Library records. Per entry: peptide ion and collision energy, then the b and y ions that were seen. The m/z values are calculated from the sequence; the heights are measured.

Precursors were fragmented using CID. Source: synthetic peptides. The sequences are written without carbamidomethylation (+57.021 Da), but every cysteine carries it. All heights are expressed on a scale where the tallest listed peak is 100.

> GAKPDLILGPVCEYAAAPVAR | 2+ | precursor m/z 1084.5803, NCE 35
- picco 442.277 int. 9.0 (y4)
- picco 469.241 int. 4.0 (b5)
- picco 513.314 int. 5.0 (y5)
- picco 582.325 int. 4.0 (b6)
- picco 584.352 int. 4.0 (y6)
- picco 652.327 int. 2.0 (y12²⁺)
- picco 655.389 int. 4.0 (y7)
- picco 680.838 int. 6.0 (y13²⁺)
- picco 695.409 int. 13.0 (b7)
- picco 737.380 int. 5.0 (y14²⁺)
- picco 808.493 int. 29.0 (b8)
- picco 818.452 int. 7.0 (y8)
- picco 865.514 int. 16.0 (b9)
- picco 912.472 int. 1.0 (b18²⁺)
- picco 947.495 int. 4.0 (y9)
- picco 956.503 int. 16.0 (y18²⁺)
- picco 962.567 int. 2.0 (b10)
- picco 997.524 int. 2.0 (b20²⁺)
- picco 1020.551 int. 17.0 (y19²⁺)
- picco 1056.070 int. 4.0 (y20²⁺)
- picco 1061.635 int. 6.0 (b11)
- picco 1107.525 int. 9.0 (y10)
- picco 1206.594 int. 2.0 (y11)
- picco 1221.666 int. 2.0 (b12)
- picco 1303.646 int. 52.0 (y12)
- picco 1350.709 int. 4.0 (b13)
- picco 1360.668 int. 100.0 (y13)
- picco 1473.752 int. 68.0 (y14)
- picco 1513.772 int. 2.0 (b14)
- picco 1584.809 int. 2.0 (b15)
- picco 1586.836 int. 17.0 (y15)
- picco 1655.846 int. 5.0 (b16)
- picco 1699.920 int. 8.0 (y16)
- picco 1726.883 int. 9.0 (b17)
- picco 1814.947 int. 1.0 (y17)
- picco 1912.000 int. 10.0 (y18)
- picco 1994.042 int. 1.0 (b20)

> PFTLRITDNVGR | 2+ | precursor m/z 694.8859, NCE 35
- picco 245.128 int. 2.0 (b2)
- picco 331.209 int. 2.0 (y3)
- picco 346.176 int. 3.0 (b3)
- picco 445.252 int. 84.0 (y4)
- picco 522.301 int. 3.0 (y9²⁺)
- picco 529.785 int. 2.0 (b9²⁺)
- picco 560.279 int. 3.0 (y5)
- picco 572.825 int. 4.0 (y10²⁺)
- picco 607.830 int. 1.0 (b11²⁺)
- picco 615.361 int. 6.0 (b5)
- picco 646.359 int. 2.0 (y11²⁺)
- picco 661.326 int. 8.0 (y6)
- picco 728.445 int. 2.0 (b6)
- picco 774.410 int. 11.0 (y7)
- picco 829.493 int. 3.0 (b7)
- picco 944.520 int. 100.0 (b8)
- picco 1058.563 int. 4.0 (b9)
- picco 1144.643 int. 1.0 (y10)
- picco 1157.631 int. 3.0 (b10)
- picco 1214.653 int. 7.0 (b11)

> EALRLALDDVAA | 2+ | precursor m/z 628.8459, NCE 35
- picco 375.187 int. 3.0 (y4)
- picco 470.272 int. 6.0 (b4)
- picco 472.264 int. 1.0 (y9²⁺)
- picco 490.214 int. 8.0 (y5)
- picco 499.269 int. 9.0 (b9²⁺)
- picco 528.806 int. 1.0 (y10²⁺)
- picco 548.803 int. 67.0 (b10²⁺)
- picco 564.325 int. 2.0 (y11²⁺)
- picco 583.356 int. 4.0 (b5)
- picco 584.322 int. 100.0 (b11²⁺)
- picco 603.298 int. 8.0 (y6)
- picco 654.393 int. 7.0 (b6)
- picco 674.336 int. 2.0 (y7)
- picco 767.477 int. 13.0 (b7)
- picco 787.420 int. 1.0 (y8)
- picco 882.504 int. 8.0 (b8)
- picco 943.521 int. 1.0 (y9)
- picco 997.531 int. 10.0 (b9)
- picco 1096.600 int. 26.0 (b10)

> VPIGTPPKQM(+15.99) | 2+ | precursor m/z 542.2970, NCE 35
- picco 166.053 int. 4.0 (y1)
- picco 197.128 int. 8.0 (b2)
- picco 294.112 int. 2.0 (y2)
- picco 308.660 int. 4.0 (y5²⁺)
- picco 310.213 int. 8.0 (b3)
- picco 359.184 int. 1.0 (y6²⁺)
- picco 367.234 int. 7.0 (b4)
- picco 422.207 int. 3.0 (y3)
- picco 444.236 int. 2.0 (y8²⁺)
- picco 459.774 int. 4.0 (b9²⁺)
- picco 468.282 int. 38.0 (b5)
- picco 492.763 int. 70.0 (y9²⁺)
- picco 519.260 int. 8.0 (y4)
- picco 616.312 int. 100.0 (y5)
- picco 717.360 int. 11.0 (y6)
- picco 774.381 int. 34.0 (y7)
- picco 790.482 int. 8.0 (b8)
- picco 887.466 int. 18.0 (y8)
- picco 918.541 int. 6.0 (b9)

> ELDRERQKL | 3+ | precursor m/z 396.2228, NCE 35
- picco 132.102 int. 4.2 (y1)
- picco 272.682 int. 4.2 (y4²⁺)
- picco 337.203 int. 2.1 (y5²⁺)
- picco 415.254 int. 22.9 (y6²⁺)
- picco 464.236 int. 10.4 (b7²⁺)
- picco 472.767 int. 8.3 (y7²⁺)
- picco 528.283 int. 100.0 (b8²⁺)

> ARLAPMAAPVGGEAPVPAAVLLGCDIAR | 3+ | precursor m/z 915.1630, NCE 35
- picco 359.240 int. 4.0 (y3)
- picco 412.267 int. 4.0 (b4)
- picco 440.247 int. 5.0 (b9²⁺)
- picco 474.267 int. 5.0 (y4)
- picco 489.781 int. 1.0 (b10²⁺)
- picco 546.803 int. 2.0 (b12²⁺)
- picco 611.324 int. 15.0 (b13²⁺)
- picco 628.345 int. 48.0 (y12²⁺)
- picco 634.298 int. 18.0 (y5)
- picco 640.360 int. 4.0 (b6)
- picco 646.843 int. 38.0 (b14²⁺)
- picco 691.319 int. 98.0 (y6)
- picco 695.369 int. 15.0 (b15²⁺)
- picco 711.397 int. 9.0 (b7)
- picco 726.406 int. 25.0 (y14²⁺)
- picco 744.903 int. 63.0 (b16²⁺)
- picco 761.924 int. 10.0 (y15²⁺)
- picco 782.434 int. 29.0 (b8)
- picco 793.430 int. 5.0 (b17²⁺)
- picco 804.403 int. 31.0 (y7)
- picco 826.445 int. 3.0 (y16²⁺)
- picco 828.948 int. 13.0 (b18²⁺)
- picco 854.956 int. 3.0 (y17²⁺)
- picco 864.467 int. 26.0 (b19²⁺)
- picco 879.487 int. 4.0 (b9)
- picco 883.467 int. 8.0 (y18²⁺)
- picco 933.001 int. 2.0 (y19²⁺)
- picco 970.543 int. 51.0 (b21²⁺)
- picco 978.555 int. 9.0 (b10)
- picco 981.527 int. 22.0 (y20²⁺)
- picco 1016.556 int. 18.0 (y9)
- picco 1027.085 int. 100.0 (b22²⁺)
- picco 1035.577 int. 4.0 (b11)
- picco 1052.565 int. 2.0 (y22²⁺)
- picco 1055.596 int. 23.0 (b23²⁺)
- picco 1087.593 int. 10.0 (y10)
- picco 1092.598 int. 4.0 (b12)
- picco 1135.611 int. 6.0 (b24²⁺)
- picco 1158.630 int. 3.0 (y11)
- picco 1166.611 int. 5.0 (y24²⁺)
- picco 1193.125 int. 3.0 (b25²⁺)
- picco 1202.130 int. 1.0 (y25²⁺)
- picco 1221.641 int. 9.0 (b13)
- picco 1249.667 int. 11.0 (b26²⁺)
- picco 1255.683 int. 62.0 (y12)
- picco 1258.672 int. 4.0 (y26²⁺)
- picco 1285.185 int. 13.0 (b27²⁺)
- picco 1292.678 int. 30.0 (b14)
- picco 1354.751 int. 2.0 (y13)
- picco 1451.804 int. 29.0 (y14)
- picco 1488.799 int. 18.0 (b16)
- picco 1522.841 int. 2.0 (y15)

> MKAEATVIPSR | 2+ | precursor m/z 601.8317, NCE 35
- picco 175.119 int. 2.0 (y1)
- picco 260.143 int. 17.0 (b2)
- picco 262.151 int. 1.0 (y2)
- picco 331.180 int. 9.0 (b3)
- picco 359.204 int. 47.0 (y3)
- picco 460.222 int. 10.0 (b4)
- picco 472.288 int. 40.0 (y4)
- picco 514.776 int. 3.0 (b10²⁺)
- picco 531.260 int. 18.0 (b5)
- picco 536.311 int. 14.0 (y10²⁺)
- picco 571.356 int. 23.0 (y5)
- picco 632.307 int. 10.0 (b6)
- picco 672.404 int. 46.0 (y6)
- picco 731.376 int. 24.0 (b7)
- picco 743.441 int. 40.0 (y7)
- picco 844.460 int. 38.0 (b8)
- picco 872.484 int. 34.0 (y8)
- picco 941.512 int. 1.0 (b9)
- picco 943.521 int. 100.0 (y9)
- picco 1028.544 int. 2.0 (b10)
- picco 1071.616 int. 3.0 (y10)

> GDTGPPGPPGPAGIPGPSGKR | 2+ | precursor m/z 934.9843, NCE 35
- picco 544.320 int. 1.0 (y5)
- picco 582.252 int. 2.0 (b7)
- picco 601.342 int. 2.0 (y6)
- picco 644.362 int. 17.0 (y14²⁺)
- picco 672.873 int. 3.0 (y15²⁺)
- picco 698.394 int. 79.0 (y7)
- picco 721.399 int. 2.0 (y16²⁺)
- picco 769.926 int. 52.0 (y17²⁺)
- picco 798.436 int. 14.0 (y18²⁺)
- picco 811.478 int. 3.0 (y8)
- picco 833.379 int. 1.0 (b10)
- picco 848.960 int. 100.0 (y19²⁺)
- picco 868.500 int. 6.0 (y9)
- picco 1001.469 int. 2.0 (b12)
- picco 1036.590 int. 6.0 (y11)
- picco 1058.490 int. 2.0 (b13)
- picco 1093.611 int. 3.0 (y12)
- picco 1171.574 int. 26.0 (b14)
- picco 1190.664 int. 9.0 (y13)
- picco 1287.717 int. 17.0 (y14)
- picco 1344.738 int. 6.0 (y15)
- picco 1441.791 int. 10.0 (y16)
- picco 1694.850 int. 4.0 (b20)

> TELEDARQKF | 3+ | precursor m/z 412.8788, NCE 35
- picco 166.086 int. 4.0 (y1)
- picco 231.098 int. 14.0 (b2)
- picco 325.193 int. 37.0 (y5²⁺)
- picco 344.182 int. 2.0 (b3)
- picco 382.706 int. 2.0 (y6²⁺)
- picco 447.227 int. 5.0 (y7²⁺)
- picco 503.769 int. 100.0 (y8²⁺)
- picco 536.275 int. 3.0 (b9²⁺)
- picco 568.291 int. 8.0 (y9²⁺)
- picco 588.251 int. 9.0 (b5)
- picco 659.288 int. 2.0 (b6)